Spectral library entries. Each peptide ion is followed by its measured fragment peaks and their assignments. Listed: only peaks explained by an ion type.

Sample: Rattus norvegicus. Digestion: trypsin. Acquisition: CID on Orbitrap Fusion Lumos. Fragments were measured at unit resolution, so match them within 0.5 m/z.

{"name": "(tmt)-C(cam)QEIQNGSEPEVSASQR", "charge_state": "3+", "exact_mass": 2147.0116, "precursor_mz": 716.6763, "m_z": [390.20, 437.34, 461.19, 501.87, 530.45, 548.33, 549.33, 564.97, 573.90, 629.48, 638.44, 647.32, 694.87, 760.43, 761.27, 776.37, 791.96, 800.78, 835.55, 844.48, 871.17, 873.43, 874.38, 888.42, 889.40, 987.51, 1002.55, 1059.49, 1146.57, 1275.63, 1276.61], "height": [12, 89, 16, 15, 56, 36, 3, 20, 23, 80, 16, 14, 15, 18, 5, 4, 6, 16, 4, 11, 13, 100, 39, 21, 9, 9, 18, 8, 8, 44, 26], "ion": ["y3+ or b1+", "y8++", "y4+", "y9++", "b7++", "y5+", "y5+ isotope", "b8-H2O++ or y11-H2O++", "y11++ or b8++", "b9-H2O++", "b9++", "y6+ or b3+", "y13++", "b4+", "b4+ isotope", "y7+", "b12-H2O++", "b12++", "b13-H2O++", "b13++", "y16-H2O++ or b14-H2O++", "y8+", "y8+ isotope", "b5+", "b5+ isotope", "b16++", "y9+ or b6+", "b7+", "y11+ or b8+", "b9+", "b9+ isotope"]}
Conf.: very strong